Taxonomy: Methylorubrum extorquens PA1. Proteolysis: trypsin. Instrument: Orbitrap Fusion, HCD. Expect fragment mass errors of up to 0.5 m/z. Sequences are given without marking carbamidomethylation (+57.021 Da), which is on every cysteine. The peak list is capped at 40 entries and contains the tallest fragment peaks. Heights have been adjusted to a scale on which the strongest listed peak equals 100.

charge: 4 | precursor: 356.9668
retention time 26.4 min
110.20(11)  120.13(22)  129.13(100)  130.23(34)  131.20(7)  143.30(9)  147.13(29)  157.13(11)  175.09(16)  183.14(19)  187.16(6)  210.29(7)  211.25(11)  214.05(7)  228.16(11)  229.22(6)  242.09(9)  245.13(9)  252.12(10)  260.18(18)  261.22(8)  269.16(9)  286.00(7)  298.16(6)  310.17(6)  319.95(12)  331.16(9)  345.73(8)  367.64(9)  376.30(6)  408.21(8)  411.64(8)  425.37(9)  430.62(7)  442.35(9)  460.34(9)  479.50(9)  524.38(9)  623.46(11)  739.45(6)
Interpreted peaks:
  129.13 y1-H2O+
  147.13 y1+
  260.18 y2+
  228.16 b2+
  460.34 y4+
  331.16 y3+
  242.09 y2-H2O+
  442.35 y4-H2O+
  210.29 b2-H2O+
  376.30 b7++
  310.17 b6-H2O++
First choice: KVPLKANVDEAIK
How sure: 99%
Mass error: -1.2 ppm; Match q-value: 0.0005; Source protein: Acetyl-coenzyme A synthetase (acsA, A9W5V0); Taxon: Methylorubrum extorquens; Observed mass: 1423.838 Da